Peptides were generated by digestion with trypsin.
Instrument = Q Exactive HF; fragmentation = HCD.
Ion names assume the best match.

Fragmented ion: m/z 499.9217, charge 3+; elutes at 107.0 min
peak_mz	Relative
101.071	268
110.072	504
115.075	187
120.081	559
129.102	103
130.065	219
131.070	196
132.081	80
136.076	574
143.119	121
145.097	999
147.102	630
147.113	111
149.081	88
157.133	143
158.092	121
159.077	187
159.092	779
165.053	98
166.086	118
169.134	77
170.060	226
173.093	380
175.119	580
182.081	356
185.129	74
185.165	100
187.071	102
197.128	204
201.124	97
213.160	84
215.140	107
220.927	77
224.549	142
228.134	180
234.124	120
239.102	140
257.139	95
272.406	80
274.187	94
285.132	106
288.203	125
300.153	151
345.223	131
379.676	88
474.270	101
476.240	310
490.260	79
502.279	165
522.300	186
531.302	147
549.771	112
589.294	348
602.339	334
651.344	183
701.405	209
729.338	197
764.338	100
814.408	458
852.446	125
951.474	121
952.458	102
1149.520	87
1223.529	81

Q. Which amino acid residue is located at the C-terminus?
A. R, arginine.

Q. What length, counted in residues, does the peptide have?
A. Number of residues: 12.

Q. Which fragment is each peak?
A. 175.119 y1 +R, 274.187 y2 +V, 522.300 y4 +FT, 651.344 y5 +E, 814.408 y6 +Y, 951.474 y7 +H, 476.240 y7++, 549.771 y8++ +F, 173.093 b2 +TA, 158.092 y1-NH3, 145.097 a2, 110.072 imm H, 120.081 imm F, 136.076 imm Y

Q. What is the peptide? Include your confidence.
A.
1) TAINFHYEFTVR [99%]

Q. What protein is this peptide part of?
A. Dynein alpha chain, flagellar outer arm (ODA11, Q39610), residues 2558 to 2569; the same sequence is also encoded elsewhere (other genes: 1).

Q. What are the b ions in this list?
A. b2.

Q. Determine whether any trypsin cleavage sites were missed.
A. No missed sites.